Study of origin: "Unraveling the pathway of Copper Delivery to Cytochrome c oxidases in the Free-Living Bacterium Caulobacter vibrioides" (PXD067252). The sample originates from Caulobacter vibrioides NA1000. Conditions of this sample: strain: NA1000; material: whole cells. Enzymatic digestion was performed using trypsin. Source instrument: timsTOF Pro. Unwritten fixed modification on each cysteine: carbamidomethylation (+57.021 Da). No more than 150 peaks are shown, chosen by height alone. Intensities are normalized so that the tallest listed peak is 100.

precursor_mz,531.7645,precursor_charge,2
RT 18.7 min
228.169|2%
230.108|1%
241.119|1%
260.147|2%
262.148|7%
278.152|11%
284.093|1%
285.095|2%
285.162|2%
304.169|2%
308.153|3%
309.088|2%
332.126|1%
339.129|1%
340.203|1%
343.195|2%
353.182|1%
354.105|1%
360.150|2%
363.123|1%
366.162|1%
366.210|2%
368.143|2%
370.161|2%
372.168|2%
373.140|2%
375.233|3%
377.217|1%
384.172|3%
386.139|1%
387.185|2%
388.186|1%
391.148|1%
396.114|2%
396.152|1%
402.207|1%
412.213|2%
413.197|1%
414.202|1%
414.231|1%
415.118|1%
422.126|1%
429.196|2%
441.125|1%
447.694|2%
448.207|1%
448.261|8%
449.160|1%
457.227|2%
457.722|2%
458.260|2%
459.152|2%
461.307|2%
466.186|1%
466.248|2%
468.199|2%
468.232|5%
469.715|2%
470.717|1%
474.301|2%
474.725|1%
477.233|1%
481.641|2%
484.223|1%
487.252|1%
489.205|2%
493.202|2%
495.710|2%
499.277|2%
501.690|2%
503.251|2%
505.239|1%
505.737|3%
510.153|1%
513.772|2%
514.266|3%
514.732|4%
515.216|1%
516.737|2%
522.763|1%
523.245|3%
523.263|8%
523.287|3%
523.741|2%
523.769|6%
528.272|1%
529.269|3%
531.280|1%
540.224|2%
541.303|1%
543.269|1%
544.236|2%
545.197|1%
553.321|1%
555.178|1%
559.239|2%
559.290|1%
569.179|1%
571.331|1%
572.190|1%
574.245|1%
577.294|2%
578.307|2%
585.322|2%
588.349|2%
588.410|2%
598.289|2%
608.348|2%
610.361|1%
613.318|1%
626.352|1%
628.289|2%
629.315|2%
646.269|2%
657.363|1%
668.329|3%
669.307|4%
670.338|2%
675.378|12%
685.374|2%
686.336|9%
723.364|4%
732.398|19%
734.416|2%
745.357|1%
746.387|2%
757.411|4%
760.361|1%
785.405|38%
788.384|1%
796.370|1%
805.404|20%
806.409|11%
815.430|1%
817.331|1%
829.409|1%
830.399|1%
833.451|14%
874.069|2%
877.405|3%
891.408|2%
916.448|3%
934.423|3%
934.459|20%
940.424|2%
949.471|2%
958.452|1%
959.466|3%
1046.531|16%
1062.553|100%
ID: NDTGSNVLSR (90%)
Chemical formula: C41H71N15O18
Monoisotopic mass: 1061.5102 Da
Precursor error: +4.0 ppm
Source protein: TonB-dependent receptor protein (CCNA_00224, A0A0H3C698)
Species: Caulobacter vibrioides
Observed mass: 1061.514 Da
Order not shown by the fragments: N1-D2, S9-R10
Matched peaks:
mz,ion
262.148,y(2)
375.233,y(3)
474.301,y(4)
522.763,precursor-H2O^2
523.245,precursor-NH3^2
572.190,b(6)-NH3
588.349,y(5)
657.363,y(6)-H2O
675.378,y(6)
732.398,y(7)
815.430,y(8)-H2O
833.451,y(8)
Probably co-isolated: KEEVEAVMK/2 at m/z 531.78, with y(2) 278.152, b(3) 387.185, y(4) 448.261, b(6) 686.336, b(7) 785.405, b(8) 916.448